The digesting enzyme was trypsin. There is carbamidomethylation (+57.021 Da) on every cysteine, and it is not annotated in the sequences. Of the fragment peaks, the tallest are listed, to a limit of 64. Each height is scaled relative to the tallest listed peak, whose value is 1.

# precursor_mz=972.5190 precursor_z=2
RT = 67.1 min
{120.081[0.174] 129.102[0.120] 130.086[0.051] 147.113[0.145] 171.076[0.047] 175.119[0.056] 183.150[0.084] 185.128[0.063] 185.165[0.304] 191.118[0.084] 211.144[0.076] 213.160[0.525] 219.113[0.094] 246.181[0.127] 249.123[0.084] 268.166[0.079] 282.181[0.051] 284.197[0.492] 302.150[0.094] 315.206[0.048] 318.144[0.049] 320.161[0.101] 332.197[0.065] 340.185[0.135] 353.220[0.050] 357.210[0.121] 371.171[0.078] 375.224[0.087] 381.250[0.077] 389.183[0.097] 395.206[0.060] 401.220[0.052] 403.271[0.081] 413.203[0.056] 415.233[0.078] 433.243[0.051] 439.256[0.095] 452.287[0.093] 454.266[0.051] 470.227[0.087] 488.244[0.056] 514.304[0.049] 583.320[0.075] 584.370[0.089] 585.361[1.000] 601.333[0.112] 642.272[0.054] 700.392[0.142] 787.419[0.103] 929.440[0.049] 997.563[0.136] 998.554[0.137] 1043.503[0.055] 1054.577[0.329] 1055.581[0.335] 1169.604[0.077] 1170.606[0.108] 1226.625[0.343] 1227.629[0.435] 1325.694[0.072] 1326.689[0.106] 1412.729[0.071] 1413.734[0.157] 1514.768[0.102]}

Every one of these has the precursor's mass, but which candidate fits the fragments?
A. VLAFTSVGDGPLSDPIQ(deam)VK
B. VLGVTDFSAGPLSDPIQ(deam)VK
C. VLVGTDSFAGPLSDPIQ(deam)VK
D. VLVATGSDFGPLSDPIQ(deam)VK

The answer is VLAFTSVGDGPLSDPIQ(deam)VK, option A. b and y ions matched in the spectrum: 14 for A, 9 for B, 9 for C and 10 for D.

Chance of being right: 99%
Annotated peaks: 120.081 = Imm-F | 129.102 = y1-H2O | 130.086 = y1-NH3 | 147.113 = y1 | 183.150 = internal PL-CO | 185.128 = internal LA | 185.165 = a2 | 191.118 = internal AF-CO | 211.144 = internal PL | 213.160 = b2 | 219.113 = internal AF | 246.181 = y2 | 249.123 = internal FT | 268.166 = internal GPL | 284.197 = b3 | 302.150 = internal AFT-H2O | 320.161 = internal AFT | 332.197 = internal LAF | 340.185 = internal PIQ(deam) | 357.210 = y3-H2O | 375.224 = y3 | 413.203 = internal PLSD | 433.243 = internal LAFT | 439.256 = internal PIQ(deam)V | 514.304 = b5-H2O | 585.361 = y5 | 601.333 = b6-H2O | 700.392 = y6 | 787.419 = y7 | 997.563 = y9 | 1054.577 = y10 | 1055.581 = y10 13C | 1169.604 = y11 | 1170.606 = y11 13C | 1226.625 = y12 | 1227.629 = y12 13C | 1325.694 = y13 | 1326.689 = y13 13C | 1412.729 = y14